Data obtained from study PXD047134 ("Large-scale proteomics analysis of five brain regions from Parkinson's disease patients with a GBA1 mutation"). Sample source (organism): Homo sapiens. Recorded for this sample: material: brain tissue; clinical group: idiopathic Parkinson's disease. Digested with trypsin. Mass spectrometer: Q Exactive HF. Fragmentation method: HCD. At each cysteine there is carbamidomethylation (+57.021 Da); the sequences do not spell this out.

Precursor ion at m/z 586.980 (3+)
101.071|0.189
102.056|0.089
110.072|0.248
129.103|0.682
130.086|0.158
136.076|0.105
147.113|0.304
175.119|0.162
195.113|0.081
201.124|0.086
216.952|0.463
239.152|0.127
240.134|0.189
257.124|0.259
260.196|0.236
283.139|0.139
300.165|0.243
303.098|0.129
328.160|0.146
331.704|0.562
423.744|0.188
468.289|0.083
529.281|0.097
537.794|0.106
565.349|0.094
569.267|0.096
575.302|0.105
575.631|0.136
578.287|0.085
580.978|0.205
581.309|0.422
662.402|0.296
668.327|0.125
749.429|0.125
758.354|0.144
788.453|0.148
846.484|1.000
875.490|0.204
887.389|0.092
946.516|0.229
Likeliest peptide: QKEEGLQASAEKAELK
Reliability: 0.90
Monoisotopic mass: 1757.9159 Da | Explained intensity: 41% | Cleavages seen: 6 of 15
Marked peaks:
m/z 101.071: a1
m/z 102.056: Imm-E
m/z 129.103: y1-18
m/z 130.086: y1-17
m/z 147.113: y1
m/z 239.152: b2-18
m/z 240.134: b2-17
m/z 260.196: y2
m/z 529.281: y10-17^2
m/z 537.794: y10^2
m/z 580.978: p-18^3
m/z 581.309: p-17^3
m/z 668.327: b6-17
m/z 788.453: y7
m/z 875.490: y8
m/z 946.516: y9